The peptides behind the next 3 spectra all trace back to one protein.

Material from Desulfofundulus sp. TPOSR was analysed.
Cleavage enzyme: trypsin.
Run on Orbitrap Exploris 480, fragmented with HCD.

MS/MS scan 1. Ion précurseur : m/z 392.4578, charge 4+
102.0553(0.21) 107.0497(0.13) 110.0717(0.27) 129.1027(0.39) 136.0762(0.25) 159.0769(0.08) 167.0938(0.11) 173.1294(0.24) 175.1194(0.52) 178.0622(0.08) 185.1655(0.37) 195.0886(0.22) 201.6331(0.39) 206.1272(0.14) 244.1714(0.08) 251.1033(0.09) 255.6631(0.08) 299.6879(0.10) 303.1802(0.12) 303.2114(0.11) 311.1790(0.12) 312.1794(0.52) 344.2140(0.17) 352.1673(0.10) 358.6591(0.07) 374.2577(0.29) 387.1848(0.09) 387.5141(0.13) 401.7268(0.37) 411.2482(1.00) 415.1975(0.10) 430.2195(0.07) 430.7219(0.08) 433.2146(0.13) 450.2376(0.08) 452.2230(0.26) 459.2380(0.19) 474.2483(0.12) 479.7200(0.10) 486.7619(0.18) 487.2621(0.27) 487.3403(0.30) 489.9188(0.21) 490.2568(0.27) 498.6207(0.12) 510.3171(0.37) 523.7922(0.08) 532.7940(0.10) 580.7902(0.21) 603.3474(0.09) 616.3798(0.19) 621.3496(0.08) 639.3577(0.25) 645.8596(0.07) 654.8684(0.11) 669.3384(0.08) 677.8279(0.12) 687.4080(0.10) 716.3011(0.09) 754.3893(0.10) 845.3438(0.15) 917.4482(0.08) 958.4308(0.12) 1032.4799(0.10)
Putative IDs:
1. VLGHKDYDEVVHR: 99%
Peaks accounted for:
Imm-E 102.0553
Imm-H 110.0717
Imm-Y 136.0762
int GH-CO 167.0938
y1+ 175.1194
a2+ 185.1655
int GH 195.0886
y3++ 206.1272
y4++ 255.6631
y5-H2O++ 311.1790
y2+ 312.1794
y3+ 411.2482
y10+++ 433.2146
y11+++ 452.2230
y12+++ 489.9188
y12+++ isotope 490.2568
y4+ 510.3171
y9++ 580.7902
y5-H2O+ 621.3496
y5+ 639.3577
y11++ 677.8279
y6+ 754.3893
y7+ 917.4482
y8+ 1032.4799

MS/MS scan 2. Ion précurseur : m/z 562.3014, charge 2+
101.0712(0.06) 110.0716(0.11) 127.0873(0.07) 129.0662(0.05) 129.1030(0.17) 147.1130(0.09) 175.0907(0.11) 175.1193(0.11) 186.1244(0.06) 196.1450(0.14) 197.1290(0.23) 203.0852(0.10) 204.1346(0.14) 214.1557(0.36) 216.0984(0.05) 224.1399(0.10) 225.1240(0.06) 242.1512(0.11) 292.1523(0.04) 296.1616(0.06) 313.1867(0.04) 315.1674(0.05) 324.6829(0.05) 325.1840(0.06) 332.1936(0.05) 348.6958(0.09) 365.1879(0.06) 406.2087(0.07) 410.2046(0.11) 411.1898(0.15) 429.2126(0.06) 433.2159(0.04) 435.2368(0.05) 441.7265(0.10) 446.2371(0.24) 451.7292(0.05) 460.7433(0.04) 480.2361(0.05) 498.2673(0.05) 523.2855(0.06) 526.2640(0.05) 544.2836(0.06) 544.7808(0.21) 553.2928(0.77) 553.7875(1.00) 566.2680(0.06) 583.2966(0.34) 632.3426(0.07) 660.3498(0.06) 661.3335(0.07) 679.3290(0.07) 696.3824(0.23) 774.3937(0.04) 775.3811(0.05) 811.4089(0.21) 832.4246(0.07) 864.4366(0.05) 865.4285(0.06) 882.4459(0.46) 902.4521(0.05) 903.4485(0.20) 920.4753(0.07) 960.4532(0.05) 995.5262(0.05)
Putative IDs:
1. QLADLHNQGK: 99%
Peaks accounted for:
a1+ 101.0712
Imm-H 110.0716
y1-H2O+ 129.1030
y1+ 147.1130
y2-H2O+ 186.1244
y2+ 204.1346
a2+ 214.1557
b2-H2O+ 224.1399
b2-NH3+ 225.1240
b2+ 242.1512
y5++ 292.1523
b3-NH3+ 296.1616
b3+ 313.1867
y3-NH3+ 315.1674
y3+ 332.1936
y6++ 348.6958
y7++ 406.2087
b4-H2O+ 410.2046
b4-NH3+ 411.1898
y4-NH3+ 429.2126
y8-NH3++ 433.2159
y8++ 441.7265
y4+ 446.2371
b8-H2O++ 451.7292
b9-H2O++ 480.2361
y9++ 498.2673
b5-H2O+ 523.2855
parent-H2O++ 553.2928
parent-NH3++ 553.7875
y5-NH3+ 566.2680
y5+ 583.2966
b6-H2O+ 660.3498
b6-NH3+ 661.3335
y6+ 696.3824
b7-H2O+ 774.3937
b7-NH3+ 775.3811
y7+ 811.4089
y8-H2O+ 864.4366
y8-NH3+ 865.4285
y8+ 882.4459
b8-H2O+ 902.4521
b9-NH3+ 960.4532
y9+ 995.5262

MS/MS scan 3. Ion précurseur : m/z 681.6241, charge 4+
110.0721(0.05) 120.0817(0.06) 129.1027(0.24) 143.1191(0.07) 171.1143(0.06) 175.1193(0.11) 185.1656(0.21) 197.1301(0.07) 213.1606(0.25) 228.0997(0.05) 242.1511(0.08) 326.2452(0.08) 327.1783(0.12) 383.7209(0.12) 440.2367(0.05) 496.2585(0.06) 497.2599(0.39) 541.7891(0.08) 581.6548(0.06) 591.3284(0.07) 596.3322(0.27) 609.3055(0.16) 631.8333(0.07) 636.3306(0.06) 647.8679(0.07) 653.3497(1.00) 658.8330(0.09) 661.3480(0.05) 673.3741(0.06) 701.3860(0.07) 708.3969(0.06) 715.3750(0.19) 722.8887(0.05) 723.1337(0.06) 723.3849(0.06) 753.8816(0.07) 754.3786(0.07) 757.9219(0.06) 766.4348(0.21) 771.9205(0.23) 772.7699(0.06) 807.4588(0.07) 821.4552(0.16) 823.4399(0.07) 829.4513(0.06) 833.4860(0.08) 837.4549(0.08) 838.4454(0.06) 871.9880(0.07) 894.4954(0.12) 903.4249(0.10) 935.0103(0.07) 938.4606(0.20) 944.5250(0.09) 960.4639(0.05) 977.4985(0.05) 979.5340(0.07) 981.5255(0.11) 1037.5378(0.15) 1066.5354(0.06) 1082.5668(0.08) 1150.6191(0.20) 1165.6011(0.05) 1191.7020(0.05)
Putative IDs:
1. [-17.0265]-QLADLHNQGKEVLLVTSGAIGVGQHR: 99%
Peaks accounted for:
Imm-H 110.0721
int IG-CO 143.1191
int IG 171.1143
y1+ 175.1193
int VL-CO 185.1656
a2+ 197.1301
int VL 213.1606
int GAI 242.1511
int VLL 326.2452
y6++ 327.1783
y7++ 383.7209
y3+ 440.2367
y4+ 497.2599
y11++ 541.7891
b16+++ 581.6548
y12++ 591.3284
y5+ 596.3322
b11++ 609.3055
y6-NH3+ 636.3306
y13++ 647.8679
y6+ 653.3497
b12++ 658.8330
b13++ 715.3750
y7+ 766.4348
b14++ 771.9205
b15++ 821.4552
b16++ 871.9880
y9+ 894.4954
b8+ 903.4249
b18-H2O++ 935.0103
b9+ 960.4639
b19++ 979.5340
y10+ 981.5255
y11+ 1082.5668

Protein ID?
Glutamate 5-kinase (proB, A0A1M6FHX1, Desulfofundulus thermosubterraneus).

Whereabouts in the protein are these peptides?
QLADLHNQGK (40-49), QLADLHNQGKEVLLVTSGAIGVGQHR (40-65), VLGHKDYDEVVHR (355-367).

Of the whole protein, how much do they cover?
Residue count: 39 covered of 374 total (10%).